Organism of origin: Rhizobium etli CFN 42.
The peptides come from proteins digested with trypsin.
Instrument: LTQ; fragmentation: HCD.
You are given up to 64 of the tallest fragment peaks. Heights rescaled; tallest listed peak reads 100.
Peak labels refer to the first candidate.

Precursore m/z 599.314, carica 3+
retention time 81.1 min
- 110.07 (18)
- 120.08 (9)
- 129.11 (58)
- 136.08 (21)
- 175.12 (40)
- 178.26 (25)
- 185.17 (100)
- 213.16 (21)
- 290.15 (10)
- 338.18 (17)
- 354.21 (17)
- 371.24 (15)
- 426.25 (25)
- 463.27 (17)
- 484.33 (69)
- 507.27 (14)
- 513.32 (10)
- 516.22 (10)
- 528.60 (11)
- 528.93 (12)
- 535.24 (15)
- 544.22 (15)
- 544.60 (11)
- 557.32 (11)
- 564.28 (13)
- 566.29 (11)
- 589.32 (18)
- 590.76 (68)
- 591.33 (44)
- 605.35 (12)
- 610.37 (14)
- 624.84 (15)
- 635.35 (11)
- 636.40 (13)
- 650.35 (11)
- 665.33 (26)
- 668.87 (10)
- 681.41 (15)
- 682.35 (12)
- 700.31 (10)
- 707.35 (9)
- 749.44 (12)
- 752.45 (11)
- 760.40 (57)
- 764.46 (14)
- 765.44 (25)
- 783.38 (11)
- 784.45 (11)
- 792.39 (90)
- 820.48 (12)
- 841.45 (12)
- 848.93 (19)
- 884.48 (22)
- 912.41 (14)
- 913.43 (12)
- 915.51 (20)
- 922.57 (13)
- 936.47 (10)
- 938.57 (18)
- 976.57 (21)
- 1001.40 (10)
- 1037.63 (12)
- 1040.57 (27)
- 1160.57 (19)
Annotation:
Imm-H: 110.07
Imm-Y: 136.08
y1+: 175.12
a2+: 185.17
b2+: 213.16
y15+++: 528.60
y15+++ isotope: 528.93
y11-CH4SO++: 557.32
y16+++: 566.29
y11++: 589.32
y5+: 605.35
y12++: 624.84
y13-CH4SO++: 650.35
y13++: 682.35
y7-CH4SO+: 749.44
y15-CH4SO++: 760.40
y15-H2O++: 783.38
y15++: 792.39
y8-CH4SO+: 820.48
y16++: 848.93
y8+: 884.48
y10-CH4SO+: 976.57
y10+: 1040.57
Suggested sequence: VIGYDAHGVAAHM(ox)GLLR
Confidence in the match: 0.99
Other contenders: nothing close
Modifications: oxidation on M13
Theoretical neutral mass: 1794.9199 Da
Explained intensity: 43%
Bonds covered: 9 of 16
Source protein: Nodulation protein A (nodA, P24154)
Position in protein: 57-73
Organism: Rhizobium etli